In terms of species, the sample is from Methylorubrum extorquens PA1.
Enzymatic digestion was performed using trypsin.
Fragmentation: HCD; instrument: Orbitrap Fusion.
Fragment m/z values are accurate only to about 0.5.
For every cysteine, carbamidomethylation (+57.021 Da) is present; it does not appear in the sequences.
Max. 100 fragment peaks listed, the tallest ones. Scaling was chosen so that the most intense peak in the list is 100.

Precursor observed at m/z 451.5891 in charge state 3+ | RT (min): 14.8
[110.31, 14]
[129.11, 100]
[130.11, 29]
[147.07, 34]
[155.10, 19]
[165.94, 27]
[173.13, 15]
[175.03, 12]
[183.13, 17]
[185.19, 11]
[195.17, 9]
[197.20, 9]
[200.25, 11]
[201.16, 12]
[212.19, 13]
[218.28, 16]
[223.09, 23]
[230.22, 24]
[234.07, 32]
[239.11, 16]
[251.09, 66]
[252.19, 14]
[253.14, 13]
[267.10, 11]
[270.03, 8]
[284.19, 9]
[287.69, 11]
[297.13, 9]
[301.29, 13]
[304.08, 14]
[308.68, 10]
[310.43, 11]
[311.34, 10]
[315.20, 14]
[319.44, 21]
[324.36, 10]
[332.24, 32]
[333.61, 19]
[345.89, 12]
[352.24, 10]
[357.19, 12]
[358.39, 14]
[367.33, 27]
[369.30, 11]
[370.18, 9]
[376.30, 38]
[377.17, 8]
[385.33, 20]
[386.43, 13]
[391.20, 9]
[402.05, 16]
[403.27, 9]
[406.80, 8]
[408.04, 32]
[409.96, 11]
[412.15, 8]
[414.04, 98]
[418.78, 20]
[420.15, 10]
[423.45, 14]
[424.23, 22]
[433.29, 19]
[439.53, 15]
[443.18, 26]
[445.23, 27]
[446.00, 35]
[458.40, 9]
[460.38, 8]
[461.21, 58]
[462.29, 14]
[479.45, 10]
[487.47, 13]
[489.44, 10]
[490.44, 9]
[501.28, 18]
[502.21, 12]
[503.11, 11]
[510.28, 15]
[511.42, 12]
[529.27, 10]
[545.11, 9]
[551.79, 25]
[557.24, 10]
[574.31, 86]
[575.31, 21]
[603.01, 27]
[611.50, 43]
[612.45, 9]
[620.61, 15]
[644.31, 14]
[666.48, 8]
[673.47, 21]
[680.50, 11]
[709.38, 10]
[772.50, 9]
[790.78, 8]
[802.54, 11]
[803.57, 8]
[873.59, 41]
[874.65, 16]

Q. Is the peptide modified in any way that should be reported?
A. No, none to report.

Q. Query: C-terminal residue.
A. Residue: lysine (K).

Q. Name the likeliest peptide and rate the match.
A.
  LHTKAEVLENAK - confident, 99%

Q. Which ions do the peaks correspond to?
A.
| m/z | ion |
|---|---|
| 129.11 | y1-H2O |
| 147.07 | y1 |
| 218.28 | y2 |
| 251.09 | b2 |
| 332.24 | y3 |
| 352.24 | b3 |
| 414.04 | y11³⁺ |
| 461.21 | y4 |
| 501.28 | y9²⁺ |
| 551.79 | y10²⁺ |
| 574.31 | y5 |
| 575.31 | y5+i |
| 620.61 | y11²⁺ |
| 673.47 | y6 |
| 680.50 | b6 |
| 802.54 | y7 |
| 873.59 | y8 |
| 874.65 | y8+i |